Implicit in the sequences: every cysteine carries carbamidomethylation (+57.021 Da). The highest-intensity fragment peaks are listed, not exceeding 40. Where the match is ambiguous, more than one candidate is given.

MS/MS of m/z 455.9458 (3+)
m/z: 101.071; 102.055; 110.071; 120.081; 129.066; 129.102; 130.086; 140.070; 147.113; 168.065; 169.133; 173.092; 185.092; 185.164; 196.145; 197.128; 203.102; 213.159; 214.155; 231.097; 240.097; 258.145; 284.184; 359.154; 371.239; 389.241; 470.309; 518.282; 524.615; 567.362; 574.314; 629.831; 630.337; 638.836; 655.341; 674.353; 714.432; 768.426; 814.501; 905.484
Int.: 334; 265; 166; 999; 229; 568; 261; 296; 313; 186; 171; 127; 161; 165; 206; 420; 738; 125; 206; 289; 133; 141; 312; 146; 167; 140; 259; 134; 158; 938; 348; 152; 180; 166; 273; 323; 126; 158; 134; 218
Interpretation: VLQPTIFPVVPR
Confidence: very likely, 90%
Mods: none | Chemical formula: C66H108N16O15 | Calculated monoisotopic mass: 1364.8180 Da | Precursor error: -1.8 ppm | Share of listed intensity explained: 32% | Protein's organism: Mus musculus
Fragment assignments:
imm. Q	101.071
imm. F	120.081
a2	185.164
b2	213.159
y5++	284.184
y3	371.239
y4	470.309
y5	567.362
y6	714.432

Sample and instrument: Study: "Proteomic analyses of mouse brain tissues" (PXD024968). The origin of the sample is Mus musculus. Peptides were generated by digestion with trypsin. Fragmentation was carried out by HCD, with Q Exactive HF as the instrument.